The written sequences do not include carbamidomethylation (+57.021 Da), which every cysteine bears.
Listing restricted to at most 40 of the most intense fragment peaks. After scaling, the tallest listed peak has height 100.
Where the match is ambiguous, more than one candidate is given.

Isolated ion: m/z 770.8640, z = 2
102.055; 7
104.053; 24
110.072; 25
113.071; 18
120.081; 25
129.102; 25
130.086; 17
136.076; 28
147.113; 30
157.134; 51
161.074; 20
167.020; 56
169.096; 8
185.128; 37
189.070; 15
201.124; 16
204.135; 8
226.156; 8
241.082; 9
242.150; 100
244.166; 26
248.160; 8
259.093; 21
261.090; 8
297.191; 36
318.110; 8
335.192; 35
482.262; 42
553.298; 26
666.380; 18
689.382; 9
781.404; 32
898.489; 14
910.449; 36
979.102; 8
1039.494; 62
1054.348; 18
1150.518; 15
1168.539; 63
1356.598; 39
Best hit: LAGMEEEDLAFSTK, probability 99%
Elemental formula: C66H105N15O25S; Precursor mass error: +0.5 ppm; Explained intensity: 74%; Backbone bonds with an ion: 12 of 13; Taxon: Homo sapiens; Measured neutral mass: 1539.713 Da
Annotation: 242.150 (b3), 1168.539 (y10), 1039.494 (y9), 157.134 (a2), 482.262 (y4), 1356.598 (y12), 185.128 (b2), 910.449 (y8), 335.192 (y3), 781.404 (y7), 147.113 (y1), 553.298 (y5), 120.081 (imm. F), 129.102 (y1-18), 104.053 (imm. M), 259.093 (int(EE)), 161.074 (int(GM-28)), 666.380 (y6), 130.086 (y1-17), 1150.518 (y10-18), 189.070 (int(GM)), 241.082 (int(EE-18)), 248.160 (y2), 261.090 (int(ME)), 318.110 (int(GME)), 102.055 (imm. E)

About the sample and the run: Sample species: Homo sapiens. Sample conditions: method: Q Exactive, LC-MS/MS. Proteins were proteolysed with trypsin. Method used for fragmentation: HCD.